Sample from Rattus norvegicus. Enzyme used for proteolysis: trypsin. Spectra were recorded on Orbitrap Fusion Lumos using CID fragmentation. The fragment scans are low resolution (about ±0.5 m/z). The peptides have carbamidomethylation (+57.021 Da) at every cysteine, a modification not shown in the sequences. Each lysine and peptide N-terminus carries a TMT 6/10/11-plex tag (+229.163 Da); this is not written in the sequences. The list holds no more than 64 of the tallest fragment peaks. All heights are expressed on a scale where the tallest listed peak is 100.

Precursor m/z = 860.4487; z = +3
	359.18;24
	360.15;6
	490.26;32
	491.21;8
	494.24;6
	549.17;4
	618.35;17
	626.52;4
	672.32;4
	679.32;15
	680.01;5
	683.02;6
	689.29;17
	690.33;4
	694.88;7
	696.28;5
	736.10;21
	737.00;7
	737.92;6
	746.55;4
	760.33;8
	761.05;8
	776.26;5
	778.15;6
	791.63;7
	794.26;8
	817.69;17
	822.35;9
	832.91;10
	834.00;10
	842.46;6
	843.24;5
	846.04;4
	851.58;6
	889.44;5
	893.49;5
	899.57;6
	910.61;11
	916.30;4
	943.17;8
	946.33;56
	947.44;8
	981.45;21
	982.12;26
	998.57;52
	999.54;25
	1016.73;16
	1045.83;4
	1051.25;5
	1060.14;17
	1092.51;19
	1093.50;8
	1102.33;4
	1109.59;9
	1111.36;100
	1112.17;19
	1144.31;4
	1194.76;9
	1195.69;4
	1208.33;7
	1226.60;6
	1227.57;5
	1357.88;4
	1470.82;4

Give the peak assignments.
359.18 (y3), 360.15 (y3 13C), 490.26 (y4), 491.21 (y4 13C), 618.35 (y5), 679.32 (b10^2), 689.29 (y6), 690.33 (y6 13C), 736.10 (b11^2), 760.33 (y7), 791.63 (y14^2), 817.69 (b12^2), 846.04 (b13^2), 889.44 (y8), 899.57 (b6), 910.61 (b14^2), 946.33 (y9 or b15^2), 981.45 (b16^2 or b7-NH3), 998.57 (b7), 999.54 (b7 13C), 1045.83 (b17^2), 1092.51 (y10-NH3), 1093.50 (y10-NH3 13C), 1109.59 (y10), 1111.36 (b18^2), 1194.76 (b9), 1195.69 (b9 13C), 1357.88 (b10), 1470.82 (b11)

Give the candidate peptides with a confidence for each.
LAEELNVPVYLYGEAAQMPSR, 99%

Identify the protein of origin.
Formimidoyltransferase-cyclodeaminase (Ftcd, O88618), residues 115 to 135.

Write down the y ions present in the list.
y3, y4, y5, y6, y7, y8, y10 and y14.

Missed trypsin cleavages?
Zero.

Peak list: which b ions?
b6, b7, b9, b10, b11, b12, b13, b14, b17 and b18.